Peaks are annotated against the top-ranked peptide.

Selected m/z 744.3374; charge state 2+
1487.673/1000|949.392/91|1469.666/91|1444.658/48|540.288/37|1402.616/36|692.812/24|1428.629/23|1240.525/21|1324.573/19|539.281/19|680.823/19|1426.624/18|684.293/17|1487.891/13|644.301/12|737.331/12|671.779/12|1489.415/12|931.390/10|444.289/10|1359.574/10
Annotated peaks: [(539.281, "y4+"), (644.301, "b6+"), (949.392, "b8+"), (1240.525, "b10+"), (931.390, "b8-H2O+"), (1487.673, "parent+")]
Best hit: SRAEAESW(diox)YQTK (prob. 0.40); other (prob. 0.60)

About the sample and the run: The sample was obtained from Homo sapiens. Biopsies lysed in HEN buffer with NBF-Cl; persulfidated proteins enriched (dimedone-based switch) or total proteome after methanol/chloroform precipitation; trypsin digestion, HLB desalting; nanoLC C18 gradient, timsTOF Pro 2 PASEF DDA; PEAKS Online. Digestion was done with trypsin. These spectra were measured on timsTOF Pro 2.